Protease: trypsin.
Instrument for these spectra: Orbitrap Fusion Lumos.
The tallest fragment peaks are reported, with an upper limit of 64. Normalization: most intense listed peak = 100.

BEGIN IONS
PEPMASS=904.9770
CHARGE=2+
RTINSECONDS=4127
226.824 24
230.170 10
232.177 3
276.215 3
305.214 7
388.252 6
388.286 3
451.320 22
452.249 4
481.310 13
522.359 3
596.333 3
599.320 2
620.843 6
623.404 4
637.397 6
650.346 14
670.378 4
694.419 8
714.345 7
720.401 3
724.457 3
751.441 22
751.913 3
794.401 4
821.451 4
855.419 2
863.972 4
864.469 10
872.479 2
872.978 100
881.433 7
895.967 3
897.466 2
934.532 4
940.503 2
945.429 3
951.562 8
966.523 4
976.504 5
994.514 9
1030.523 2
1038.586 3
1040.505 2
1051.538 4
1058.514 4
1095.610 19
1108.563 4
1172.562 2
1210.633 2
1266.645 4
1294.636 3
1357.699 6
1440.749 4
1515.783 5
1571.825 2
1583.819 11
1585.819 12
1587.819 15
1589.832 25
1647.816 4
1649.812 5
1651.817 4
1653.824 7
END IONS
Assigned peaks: y1 +K[TMTpro] = 451.32, y2 +W = 637.40, y3 +G = 694.42, y4 +G = 751.44, y6 +SI = 951.56, y7 +S = 1038.59, y8 +G = 1095.61, y9 +D = 1210.63, y10 +F = 1357.70, b1 +[TMTpro]-M[Oxidation] = 452.25, b2 +F = 599.32, b3 +D = 714.35, b6 +GSS = 945.43, b7 +I = 1058.51, b9 +GG = 1172.56, y6-NH3 = 934.53, b3-CH4SO = 650.35, b5-CH4SO = 794.40, b6-CH4SO = 881.43, b7-CH4SO = 994.51, b7-H2O = 1040.51, b8-CH4SO = 1051.54, b9-CH4SO = 1108.56, b10-CH4SO = 1294.64, a7 = 1030.52, p-CH4SO^2+ = 872.98, p-H2O^2+ = 895.97, intact tag = 305.21
First choice: [TMTpro]-M[Oxidation]FDGSSIGGWK[TMTpro] (almost certain)
Mods: a TMTpro tag on the N-terminus, oxidation on M1 and a TMTpro tag on K11
Chemical formula: C69[13C]14H127N15[15N]4O23S
Precursor mass error: -1.6 ppm
Intensity explained: 56%
Backbone bonds with an ion: 10 of 10
Neutral mass: 1807.939 Da
Residues whose order the peaks leave open: none